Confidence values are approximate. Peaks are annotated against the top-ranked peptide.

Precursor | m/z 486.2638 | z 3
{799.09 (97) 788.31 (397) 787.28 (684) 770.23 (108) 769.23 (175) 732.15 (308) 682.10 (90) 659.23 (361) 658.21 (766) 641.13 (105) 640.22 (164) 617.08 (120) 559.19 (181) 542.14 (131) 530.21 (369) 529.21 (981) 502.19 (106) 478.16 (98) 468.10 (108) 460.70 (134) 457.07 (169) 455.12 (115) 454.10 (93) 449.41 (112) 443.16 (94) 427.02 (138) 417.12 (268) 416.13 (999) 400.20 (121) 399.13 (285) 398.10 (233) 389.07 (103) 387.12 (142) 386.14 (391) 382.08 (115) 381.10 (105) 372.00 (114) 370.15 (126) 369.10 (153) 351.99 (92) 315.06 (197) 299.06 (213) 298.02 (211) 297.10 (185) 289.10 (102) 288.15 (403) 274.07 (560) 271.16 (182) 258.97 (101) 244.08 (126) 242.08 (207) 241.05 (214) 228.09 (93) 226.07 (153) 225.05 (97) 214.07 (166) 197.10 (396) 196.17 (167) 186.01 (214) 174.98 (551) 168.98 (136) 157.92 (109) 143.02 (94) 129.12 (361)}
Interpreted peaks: 174.98 is y1, 288.15 is y2, 416.13 is y3, 529.21 is y4, 658.21 is y5, 787.28 is y6, 244.08 is b2, 315.06 is b3, 386.14 is b4, 542.14 is b6, 398.10 is y3-H2O, 399.13 is y3-NH3, 640.22 is y5-H2O, 298.02 is b3-NH3, 369.10 is b4-NH3, 468.10 is b5-NH3, 157.92 is b3 2+ or y1-NH3, 387.12 is b4 13C, 417.12 is y3 13C, 530.21 is y4 13C, 659.23 is y5 13C, 788.31 is y6 13C
Proposed sequence: DKAAVGQEEIQLR (firm)
Modified residues: none | Formula: C61H105N19O22 | Mass error: +1.0 ppm | Intensity explained: 55% | Backbone bonds with an ion: 10 of 12 | Protein match: Spectrin alpha chain, erythrocytic 1 (SPTA1, P02549) | Organism: Homo sapiens | Order taken from the database: D1-K2, V5-G6

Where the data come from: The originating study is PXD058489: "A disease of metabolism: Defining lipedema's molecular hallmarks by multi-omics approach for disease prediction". Origin (species): Homo sapiens. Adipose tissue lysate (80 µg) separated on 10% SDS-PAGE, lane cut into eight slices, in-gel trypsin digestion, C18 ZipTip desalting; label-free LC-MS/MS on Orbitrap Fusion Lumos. Experimental condition: run type: fraction series; material: subcutaneous adipose tissue; fraction: gel slice 1. Digestion was done with trypsin. Instrument for these spectra: Orbitrap Fusion Lumos. MS2 resolution: low (0.5 m/z tolerance).